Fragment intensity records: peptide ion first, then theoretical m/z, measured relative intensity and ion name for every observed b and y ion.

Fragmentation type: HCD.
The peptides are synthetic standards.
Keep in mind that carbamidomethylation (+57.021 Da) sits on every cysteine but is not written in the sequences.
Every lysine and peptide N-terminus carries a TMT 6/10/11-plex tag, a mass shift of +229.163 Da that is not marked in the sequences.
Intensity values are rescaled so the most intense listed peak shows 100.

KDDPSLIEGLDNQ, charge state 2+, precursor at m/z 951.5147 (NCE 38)
147.076 14 y1
261.119 12 y2
376.146 4 y3
557.829 89 b6²⁺
587.428 11 b1
614.371 46 b7²⁺
678.892 37 b8²⁺
702.455 29 b2
707.403 48 b9²⁺
763.945 5 b10²⁺
817.482 100 b3
821.459 16 b11²⁺
878.480 4 b12²⁺
1001.567 11 b5
1114.651 20 b6
1227.735 9 b7
1356.777 7 b8
1413.799 4 b9

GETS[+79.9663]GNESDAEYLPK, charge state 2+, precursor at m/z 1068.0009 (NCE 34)
287.192 4 b1
376.276 14 y1
416.234 12 b2
473.328 100 y2
517.282 5 b3
586.413 11 y3
749.476 6 y4
855.345 2 b6
878.518 3 y5
949.556 7 y6
984.387 1 b7
1064.583 1 y7
1151.615 2 y8
1186.446 2 b9
1386.526 1 b11

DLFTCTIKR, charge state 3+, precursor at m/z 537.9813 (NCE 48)
175.119 58 y1
266.692 2 y2²⁺
323.234 3 y3²⁺
345.197 100 b1
373.758 4 y4²⁺
453.773 2 y5²⁺
458.281 83 b2
504.297 3 y6²⁺
532.377 3 y2
577.831 5 y7²⁺
605.350 45 b3
634.373 7 y8²⁺
645.461 2 y3
706.397 14 b4
746.509 3 y4
866.428 8 b5
906.539 4 y5
967.476 2 b6
1007.587 5 y6
1080.560 1 b7
1154.655 3 y7

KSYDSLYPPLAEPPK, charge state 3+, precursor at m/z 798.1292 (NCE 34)
237.168 3 y2²⁺
285.694 12 y3²⁺
376.276 54 y1
473.328 26 y2
476.779 29 b4²⁺
490.803 4 y7²⁺
520.295 36 b5²⁺
539.329 75 y8²⁺
570.381 100 y3
576.837 52 b6²⁺
587.428 4 b1
658.369 52 b7²⁺
699.424 10 y4
706.895 10 b8²⁺
755.421 1 b9²⁺
770.461 12 y5
811.963 3 b10²⁺
883.545 4 y6
952.550 7 b4
980.598 9 y7
1039.582 7 b5
1077.651 9 y8
1152.667 13 b6
1315.730 16 b7